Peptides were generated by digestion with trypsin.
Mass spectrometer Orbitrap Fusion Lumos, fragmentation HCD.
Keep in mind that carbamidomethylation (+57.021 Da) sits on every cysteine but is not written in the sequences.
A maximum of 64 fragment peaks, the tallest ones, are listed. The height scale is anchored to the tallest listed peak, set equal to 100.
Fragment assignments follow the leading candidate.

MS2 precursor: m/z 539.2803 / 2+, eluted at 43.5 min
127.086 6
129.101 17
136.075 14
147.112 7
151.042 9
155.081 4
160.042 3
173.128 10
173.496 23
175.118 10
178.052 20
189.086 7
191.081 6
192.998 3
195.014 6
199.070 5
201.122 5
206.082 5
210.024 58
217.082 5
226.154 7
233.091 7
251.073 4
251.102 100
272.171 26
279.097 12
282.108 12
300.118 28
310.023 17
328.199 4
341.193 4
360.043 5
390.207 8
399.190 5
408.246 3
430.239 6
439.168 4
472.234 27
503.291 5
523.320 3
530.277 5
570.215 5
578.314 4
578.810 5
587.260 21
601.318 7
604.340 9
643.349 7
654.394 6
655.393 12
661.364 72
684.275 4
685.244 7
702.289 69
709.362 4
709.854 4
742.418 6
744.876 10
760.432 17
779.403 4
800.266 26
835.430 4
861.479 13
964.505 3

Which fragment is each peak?
661.364	y6+
300.118	b3-H2O+
760.432	y7+
861.479	y8+
175.118	y1+
604.340	y5+
390.207	y3+
643.349	y6-H2O+
189.086	a2+
742.418	y7-H2O+
199.070	b2-H2O+
503.291	y4+
399.190	b4-H2O+
530.277	p-H2O++
217.082	b2+

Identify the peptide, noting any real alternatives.
DTTVGTLSQR (99%)

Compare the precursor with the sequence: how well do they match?
-0.1 ppm, based on a calculated m/z of 539.2804.

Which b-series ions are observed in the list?
b2.

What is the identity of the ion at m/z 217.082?
What appears at m/z 217.082 is b2+, namely the first 2 residues (DT), charge 1+.